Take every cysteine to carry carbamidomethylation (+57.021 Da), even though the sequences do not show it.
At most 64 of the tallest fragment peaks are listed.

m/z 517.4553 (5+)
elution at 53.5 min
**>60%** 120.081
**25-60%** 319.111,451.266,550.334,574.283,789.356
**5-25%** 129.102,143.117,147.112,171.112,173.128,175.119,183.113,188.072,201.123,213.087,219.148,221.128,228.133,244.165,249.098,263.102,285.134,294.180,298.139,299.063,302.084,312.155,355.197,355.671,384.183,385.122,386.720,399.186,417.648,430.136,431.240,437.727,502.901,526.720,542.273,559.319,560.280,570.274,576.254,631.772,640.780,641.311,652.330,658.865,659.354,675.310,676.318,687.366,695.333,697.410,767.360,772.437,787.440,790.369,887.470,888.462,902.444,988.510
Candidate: [Acetyl]-GGRYTVGGLETFDSLTDLVEHFK (prob. 0.90)
PTMs: acetylation on the N-terminus
Formula: C116H175N29O38
Mass error: -9.7 ppm
Share of listed intensity explained: 29%
Bond coverage: 9 of 22
From protein: Tyrosine-protein phosphatase non-receptor type 6 (PTPN6, P29350)
Protein positions: 173-195
Species: Homo sapiens
Neutral mass: 2582.240 Da
Stretches of unproven order: G1-F12, D13-L15
Ions assigned: 120.081 [immonium F], 129.102 [y1-H2O], 147.112 [y1], 228.133 [int. GGL], 294.180 [y2], 386.720 [y6++], 431.240 [y3], 542.273 [y4-H2O], 560.280 [y4], 652.330 [y11++], 659.354 [y5], 772.437 [y6], 887.470 [y7], 988.510 [y8]

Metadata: The biological material was derived from Homo sapiens. Precursors were fragmented using HCD.